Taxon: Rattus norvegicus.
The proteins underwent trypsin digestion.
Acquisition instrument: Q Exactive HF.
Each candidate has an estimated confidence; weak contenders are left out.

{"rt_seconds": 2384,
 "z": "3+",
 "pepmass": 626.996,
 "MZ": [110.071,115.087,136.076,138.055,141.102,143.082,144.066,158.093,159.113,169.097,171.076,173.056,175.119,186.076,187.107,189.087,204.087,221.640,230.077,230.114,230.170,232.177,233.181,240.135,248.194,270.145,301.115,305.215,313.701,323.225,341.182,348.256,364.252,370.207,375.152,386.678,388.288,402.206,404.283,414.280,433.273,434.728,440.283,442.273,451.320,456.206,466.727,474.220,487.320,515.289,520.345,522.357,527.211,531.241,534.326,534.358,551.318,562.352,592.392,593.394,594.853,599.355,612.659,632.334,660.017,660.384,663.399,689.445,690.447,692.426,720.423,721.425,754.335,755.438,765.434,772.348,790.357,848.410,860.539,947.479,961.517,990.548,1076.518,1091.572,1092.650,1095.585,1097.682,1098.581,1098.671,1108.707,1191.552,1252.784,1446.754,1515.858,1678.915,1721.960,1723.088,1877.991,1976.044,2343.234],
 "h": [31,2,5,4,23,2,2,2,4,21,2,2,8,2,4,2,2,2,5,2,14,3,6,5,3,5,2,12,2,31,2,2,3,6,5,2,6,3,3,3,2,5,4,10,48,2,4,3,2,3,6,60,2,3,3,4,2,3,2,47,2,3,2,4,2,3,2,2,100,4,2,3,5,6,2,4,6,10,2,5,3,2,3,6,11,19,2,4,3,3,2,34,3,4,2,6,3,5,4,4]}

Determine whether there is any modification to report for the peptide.
Yes: a TMTpro tag on K17.

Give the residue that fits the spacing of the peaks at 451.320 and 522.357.
The two peaks differ by 71.037; this matches alanine (A), residue mass 71.037.

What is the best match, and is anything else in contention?
VSTADSTQVDGGAPAAK(+304.21)
Confidence in the match: high, 99%

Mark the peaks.
y1 = 451.320, y2 = 522.357, y3 = 593.394, y4 = 690.447, y8 = 990.548, b2 = 187.107, b5 = 474.220, b8 = 790.357, b2-H2O = 169.097, b3-H2O = 270.145, b4-H2O = 341.182, b5-H2O = 456.206, b8-H2O = 772.348, a2 = 159.113, int. AA-CO = 115.087, int. AA = 143.082, int. ST-H2O = 171.076, int. DG = 173.056, int. ST = 189.087, int. DGG = 230.077, int. TQ = 230.114, int. APA = 240.135, int. DGGA = 301.115, int. STAD = 375.152, whole tag = 305.215